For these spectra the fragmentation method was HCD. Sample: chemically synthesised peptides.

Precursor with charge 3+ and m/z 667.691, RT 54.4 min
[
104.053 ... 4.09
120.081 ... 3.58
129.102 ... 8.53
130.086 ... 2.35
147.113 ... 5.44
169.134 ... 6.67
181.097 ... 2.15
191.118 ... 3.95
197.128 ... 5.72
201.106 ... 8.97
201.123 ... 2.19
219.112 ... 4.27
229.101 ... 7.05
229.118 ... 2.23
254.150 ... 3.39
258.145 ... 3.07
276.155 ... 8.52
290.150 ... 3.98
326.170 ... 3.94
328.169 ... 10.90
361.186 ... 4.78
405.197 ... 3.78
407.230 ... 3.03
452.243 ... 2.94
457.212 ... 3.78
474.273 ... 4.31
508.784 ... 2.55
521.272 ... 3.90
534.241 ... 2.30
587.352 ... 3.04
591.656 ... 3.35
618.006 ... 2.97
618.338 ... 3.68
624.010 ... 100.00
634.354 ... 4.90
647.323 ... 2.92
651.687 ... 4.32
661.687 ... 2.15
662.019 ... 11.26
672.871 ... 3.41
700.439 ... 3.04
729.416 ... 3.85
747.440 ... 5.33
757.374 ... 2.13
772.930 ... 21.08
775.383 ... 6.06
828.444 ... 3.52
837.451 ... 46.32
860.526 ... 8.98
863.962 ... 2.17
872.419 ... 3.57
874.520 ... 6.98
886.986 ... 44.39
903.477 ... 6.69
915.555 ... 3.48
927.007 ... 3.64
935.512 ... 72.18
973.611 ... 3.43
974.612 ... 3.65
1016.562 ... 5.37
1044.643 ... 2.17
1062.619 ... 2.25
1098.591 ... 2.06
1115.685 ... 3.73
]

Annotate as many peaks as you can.
147.11: y1
276.16: y2
405.20: y3
534.24: y4
647.32: y5
775.38: y6
903.48: y7
452.24: y7++
1016.56: y8
508.78: y8++
672.87: y11++
729.42: y12++
772.93: y13++
837.45: y14++
886.99: y15++
591.66: y15+++
935.51: y16++
624.01: y16+++
229.10: b2
328.17: b3
457.21: b4
872.42: b8
1098.59: b10
129.10: y1-H2O
130.09: y1-NH3
258.15: y2-H2O
757.37: y6-H2O
828.44: y14-H2O++
927.01: y16-NH3++
201.11: a2
661.69: prec-H2O+++
662.02: prec-NH3+++
169.13: PV-CO internal
197.13: PV internal
201.12: SL internal
229.12: VE internal
326.17: PVE internal
104.05: Imm-M

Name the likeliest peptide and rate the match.
1) MPVESLNTLLKQLEEEK (0.99)